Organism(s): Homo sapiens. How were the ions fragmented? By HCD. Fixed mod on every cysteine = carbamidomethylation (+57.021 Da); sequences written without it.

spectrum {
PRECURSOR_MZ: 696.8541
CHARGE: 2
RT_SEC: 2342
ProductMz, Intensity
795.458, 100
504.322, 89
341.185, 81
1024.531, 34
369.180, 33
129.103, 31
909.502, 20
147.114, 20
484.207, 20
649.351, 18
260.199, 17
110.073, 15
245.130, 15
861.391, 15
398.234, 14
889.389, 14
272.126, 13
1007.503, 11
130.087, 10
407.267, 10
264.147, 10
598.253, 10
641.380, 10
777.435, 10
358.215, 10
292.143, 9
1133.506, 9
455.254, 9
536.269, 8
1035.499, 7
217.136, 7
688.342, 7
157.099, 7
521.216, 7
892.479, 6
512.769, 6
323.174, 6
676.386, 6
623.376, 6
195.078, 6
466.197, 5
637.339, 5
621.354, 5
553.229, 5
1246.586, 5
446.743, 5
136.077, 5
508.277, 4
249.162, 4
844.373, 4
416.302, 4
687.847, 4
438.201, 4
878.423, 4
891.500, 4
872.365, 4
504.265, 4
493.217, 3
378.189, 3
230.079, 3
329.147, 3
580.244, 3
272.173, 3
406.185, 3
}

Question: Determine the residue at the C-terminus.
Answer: Residue: lysine (K).

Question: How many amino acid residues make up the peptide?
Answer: The peptide has 13 residues.

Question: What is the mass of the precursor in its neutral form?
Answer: Subtract 1.00728 from the m/z and multiply the result by 2: 1391.694 Da.

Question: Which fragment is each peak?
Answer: immonium H at 110.073, y1-18 at 129.103, y1-17 at 130.087, y1 at 147.114, internal GV at 157.099, b2-18 at 195.078, internal PF-28 at 217.136, internal DN at 230.079, internal PF at 245.130, y2 at 260.199, internal GVD at 272.126, internal PGH at 292.143, internal VDN at 329.147, a4 at 341.185, internal PFI at 358.215, b4 at 369.180, y7^2 at 398.234, internal NPGH at 406.185, y3 at 407.267, y8-17^2 at 446.743, y8^2 at 455.254, b5-18 at 466.197, b5 at 484.207, y4 at 504.322, y9^2 at 512.769, internal PGHPF at 536.269, b6-18 at 580.244, b6 at 598.253, y5 at 641.380, internal PGHPFI at 649.351, prec-18^2 at 687.847, prec-17^2 at 688.342, y7 at 795.458, a9 at 861.391, b9-17 at 872.365, b9 at 889.389, y8-17 at 892.479, y8 at 909.502, y9-17 at 1007.503, y9 at 1024.531, b11 at 1133.506, b12 at 1246.586

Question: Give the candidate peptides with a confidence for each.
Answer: [Gln->pyro-Glu]-QTGVDNPGHPFIK 99%

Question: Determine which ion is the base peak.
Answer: At m/z 795.458 the ion is y7, which denotes the last 7 residues (PGHPFIK), charge 1+.